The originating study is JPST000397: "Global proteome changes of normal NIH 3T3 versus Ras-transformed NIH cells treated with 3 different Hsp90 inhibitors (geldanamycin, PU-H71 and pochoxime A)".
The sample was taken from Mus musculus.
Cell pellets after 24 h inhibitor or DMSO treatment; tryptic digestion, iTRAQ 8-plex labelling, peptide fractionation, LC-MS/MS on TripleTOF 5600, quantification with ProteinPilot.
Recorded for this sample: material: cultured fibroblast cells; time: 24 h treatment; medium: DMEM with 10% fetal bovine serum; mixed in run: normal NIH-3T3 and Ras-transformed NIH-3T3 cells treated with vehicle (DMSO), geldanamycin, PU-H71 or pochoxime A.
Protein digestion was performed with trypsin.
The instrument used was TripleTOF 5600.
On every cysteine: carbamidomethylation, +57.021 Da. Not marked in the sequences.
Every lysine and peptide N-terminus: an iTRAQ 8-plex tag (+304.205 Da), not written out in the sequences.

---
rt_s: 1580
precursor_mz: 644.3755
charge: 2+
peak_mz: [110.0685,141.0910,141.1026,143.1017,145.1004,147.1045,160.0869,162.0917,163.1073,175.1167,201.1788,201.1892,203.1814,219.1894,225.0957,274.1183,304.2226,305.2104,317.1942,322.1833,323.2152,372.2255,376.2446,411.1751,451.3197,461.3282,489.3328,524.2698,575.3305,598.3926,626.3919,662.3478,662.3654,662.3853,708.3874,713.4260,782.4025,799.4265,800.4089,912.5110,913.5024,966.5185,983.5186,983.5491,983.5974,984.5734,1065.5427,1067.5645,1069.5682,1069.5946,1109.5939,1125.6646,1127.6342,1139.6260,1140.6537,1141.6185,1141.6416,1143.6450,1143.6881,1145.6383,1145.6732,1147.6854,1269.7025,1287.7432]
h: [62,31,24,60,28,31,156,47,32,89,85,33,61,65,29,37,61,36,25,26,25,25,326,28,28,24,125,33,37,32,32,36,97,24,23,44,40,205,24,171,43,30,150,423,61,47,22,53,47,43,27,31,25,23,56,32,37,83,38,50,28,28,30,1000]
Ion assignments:
175.1167 → y1
575.3305 → y4
662.3654 → y5
799.4265 → y6
912.5110 → y7
376.2446 → b1
489.3328 → b2
626.3919 → b3
713.4260 → b4
372.2255 → y3-NH3
782.4025 → y6-NH3
598.3926 → a3
1287.7432 → prec
411.1751 → internal HSW
110.0685 → imm(H)
305.2104 → intact tag
Leading candidate: AIHSWLTR (0.99)
Modifications: only the fixed ones
Theoretical neutral mass: 1286.7402 Da
Explained intensity: 49%
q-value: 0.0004
Order not shown by the fragments: W5-T7